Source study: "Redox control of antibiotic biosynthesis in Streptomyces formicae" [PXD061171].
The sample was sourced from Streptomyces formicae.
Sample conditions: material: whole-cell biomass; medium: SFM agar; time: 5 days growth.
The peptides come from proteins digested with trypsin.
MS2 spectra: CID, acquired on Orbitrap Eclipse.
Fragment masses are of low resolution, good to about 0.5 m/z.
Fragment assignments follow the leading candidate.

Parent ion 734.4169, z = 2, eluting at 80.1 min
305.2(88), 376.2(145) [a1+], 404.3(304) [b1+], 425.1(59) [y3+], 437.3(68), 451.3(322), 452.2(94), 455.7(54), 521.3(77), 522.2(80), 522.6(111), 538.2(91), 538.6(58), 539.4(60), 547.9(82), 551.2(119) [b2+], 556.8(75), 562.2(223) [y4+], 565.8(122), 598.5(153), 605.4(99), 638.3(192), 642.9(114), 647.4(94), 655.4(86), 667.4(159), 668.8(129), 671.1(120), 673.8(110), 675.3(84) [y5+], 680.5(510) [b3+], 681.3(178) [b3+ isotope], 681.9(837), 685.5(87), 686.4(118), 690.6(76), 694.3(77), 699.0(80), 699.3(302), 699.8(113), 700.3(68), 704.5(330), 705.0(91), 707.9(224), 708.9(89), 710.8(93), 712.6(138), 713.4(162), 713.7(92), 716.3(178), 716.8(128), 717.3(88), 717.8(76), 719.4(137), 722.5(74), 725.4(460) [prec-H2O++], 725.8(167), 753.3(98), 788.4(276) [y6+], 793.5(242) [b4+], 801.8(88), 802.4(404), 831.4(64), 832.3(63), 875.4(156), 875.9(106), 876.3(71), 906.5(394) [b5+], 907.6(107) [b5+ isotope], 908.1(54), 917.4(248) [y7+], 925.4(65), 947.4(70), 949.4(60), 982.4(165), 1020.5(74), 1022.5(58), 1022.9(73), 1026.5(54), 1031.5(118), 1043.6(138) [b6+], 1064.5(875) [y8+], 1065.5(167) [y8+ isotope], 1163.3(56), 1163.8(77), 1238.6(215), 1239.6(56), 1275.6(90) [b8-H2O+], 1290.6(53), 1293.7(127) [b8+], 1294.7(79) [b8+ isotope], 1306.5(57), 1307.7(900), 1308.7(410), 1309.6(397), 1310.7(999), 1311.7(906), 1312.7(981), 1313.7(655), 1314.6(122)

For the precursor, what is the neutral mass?
The neutral mass is 1466.819 Da, from (m/z − 1.00728) × 2.

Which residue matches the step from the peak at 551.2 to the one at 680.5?
The step is 129.3; glutamate (E) has residue mass 129.0 and matches it.

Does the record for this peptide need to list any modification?
Yes, report a TMTpro tag on the N-terminus.

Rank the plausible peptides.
{"(tmtpro)-VFELIHSYR": "secure"}

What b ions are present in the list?
b1, b2, b3, b4, b5, b6 and b8.